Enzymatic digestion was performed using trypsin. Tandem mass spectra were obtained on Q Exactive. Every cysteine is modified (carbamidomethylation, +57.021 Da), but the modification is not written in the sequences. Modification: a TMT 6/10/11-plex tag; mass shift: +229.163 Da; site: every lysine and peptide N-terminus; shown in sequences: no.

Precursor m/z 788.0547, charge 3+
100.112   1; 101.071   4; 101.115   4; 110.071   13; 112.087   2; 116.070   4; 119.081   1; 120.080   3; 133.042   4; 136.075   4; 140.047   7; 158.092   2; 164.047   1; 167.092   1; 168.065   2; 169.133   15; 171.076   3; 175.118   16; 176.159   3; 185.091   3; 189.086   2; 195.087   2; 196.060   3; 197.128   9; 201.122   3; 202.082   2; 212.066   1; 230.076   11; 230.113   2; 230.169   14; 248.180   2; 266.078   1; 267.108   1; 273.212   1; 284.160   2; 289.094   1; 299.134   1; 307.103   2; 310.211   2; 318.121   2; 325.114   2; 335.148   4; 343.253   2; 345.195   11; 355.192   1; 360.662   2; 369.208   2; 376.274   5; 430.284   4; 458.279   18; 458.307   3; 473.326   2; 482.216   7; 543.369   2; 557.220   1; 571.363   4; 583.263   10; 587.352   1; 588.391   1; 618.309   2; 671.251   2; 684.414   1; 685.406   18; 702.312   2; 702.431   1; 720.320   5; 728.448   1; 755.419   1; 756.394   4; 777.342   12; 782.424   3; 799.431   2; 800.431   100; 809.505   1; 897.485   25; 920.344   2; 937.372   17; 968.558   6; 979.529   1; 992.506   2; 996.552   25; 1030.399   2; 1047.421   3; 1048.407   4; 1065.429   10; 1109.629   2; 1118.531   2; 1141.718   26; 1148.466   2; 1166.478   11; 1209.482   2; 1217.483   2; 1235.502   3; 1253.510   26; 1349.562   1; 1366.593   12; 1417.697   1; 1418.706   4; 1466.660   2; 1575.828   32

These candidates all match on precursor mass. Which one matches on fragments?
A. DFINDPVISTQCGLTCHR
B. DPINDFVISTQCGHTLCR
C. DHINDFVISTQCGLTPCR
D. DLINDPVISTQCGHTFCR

Candidate D. Per candidate, the matched b and y ions number 2 for A, 3 for B, 4 for C and 20 for D.

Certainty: secure
What each peak is:
175.118: y1+ +R
335.148: y2+ +C
482.216: y3+ +F
583.263: y4+ +T
720.320: y5+ +H
360.662: y5++
777.342: y6+ +G
937.372: y7+ +C
1065.429: y8+ +Q
1166.478: y9+ +T
1253.510: y10+ +S
1366.593: y11+ +I
345.195: b1+ +D
458.279: b2+ +L
571.363: b3+ +I
685.406: b4+ +N
800.431: b5+ +D
897.485: b6+ +P
996.552: b7+ +V
1109.629: b8+ +I
158.092: y1-NH3+
318.121: y2-NH3+
702.312: y5-H2O+
920.344: y7-NH3+
1047.421: y8-H2O+
1048.407: y8-NH3+
1148.466: y9-H2O+
1235.502: y10-H2O+
1349.562: y11-NH3+
782.424: b5-H2O+
979.529: b7-NH3+
430.284: a2+
543.369: a3+
968.558: a7+
167.092: int(GH-CO)
169.133: int(PV-CO)
171.076: int(ST-H2O)
189.086: int(ST)
195.087: int(GH)
197.128: int(PV)
201.122: int(IS)
202.082: int(ND-CO)
230.076: int(ND)
230.113: int(TQ)
289.094: int(QC)
310.211: int(PVI)
101.071: immonium Q
110.071: immonium H
112.087: immonium R-NH3
120.080: immonium F
133.042: immonium C(cam)
230.169: tag ion